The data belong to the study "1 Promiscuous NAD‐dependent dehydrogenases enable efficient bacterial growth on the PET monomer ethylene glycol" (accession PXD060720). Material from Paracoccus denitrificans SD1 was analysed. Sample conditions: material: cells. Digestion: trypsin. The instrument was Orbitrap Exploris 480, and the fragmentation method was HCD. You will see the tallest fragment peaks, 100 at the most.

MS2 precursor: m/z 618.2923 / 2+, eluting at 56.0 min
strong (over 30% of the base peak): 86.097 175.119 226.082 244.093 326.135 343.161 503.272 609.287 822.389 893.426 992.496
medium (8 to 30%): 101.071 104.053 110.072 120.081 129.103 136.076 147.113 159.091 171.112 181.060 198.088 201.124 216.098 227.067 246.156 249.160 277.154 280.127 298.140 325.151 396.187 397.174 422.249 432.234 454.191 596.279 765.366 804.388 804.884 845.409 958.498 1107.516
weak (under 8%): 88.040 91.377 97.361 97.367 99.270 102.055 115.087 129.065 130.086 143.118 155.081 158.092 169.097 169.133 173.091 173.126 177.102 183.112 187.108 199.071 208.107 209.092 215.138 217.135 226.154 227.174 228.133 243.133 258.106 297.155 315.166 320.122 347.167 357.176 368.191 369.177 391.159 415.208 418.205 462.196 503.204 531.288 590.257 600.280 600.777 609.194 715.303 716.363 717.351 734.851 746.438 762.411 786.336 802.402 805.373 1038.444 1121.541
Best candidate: QDVAGFDAWAR [confident, 99%]
Mods: none
Monoisotopic mass: 1234.5731 Da
Bond coverage: 9 of 10
Source protein: Heat shock protein DnaJ domain protein (Pden_1801, A1B304)
Observed mass: 1234.570 Da
Residues whose order the peaks leave open: F6-D7
Ions assigned: 88.040 = imm D, 101.071 = a1, 120.081 = imm F, 129.065 = internal AG, 143.118 = internal VA-CO, 158.092 = y1-NH3, 159.091 = imm W, 171.112 = internal VA, 175.119 = y1, 216.098 = a2, 226.082 = b2-H2O, 227.067 = b2-NH3, 228.133 = internal VAG, 244.093 = b2, 246.156 = y2, 315.166 = a3, 320.122 = internal GFD, 325.151 = b3-H2O, 326.135 = b3-NH3, 343.161 = b3, 391.159 = internal AGFD, 396.187 = b4-H2O, 397.174 = b4-NH3, 415.208 = y3-NH3, 432.234 = y3, 454.191 = b5-NH3, 503.272 = y4, 600.280 = b6-H2O, 609.287 = p-H2O++, 715.303 = b7-H2O, 765.366 = y6, 786.336 = b8-H2O, 822.389 = y7, 893.426 = y8, 992.496 = y9, 1107.516 = y10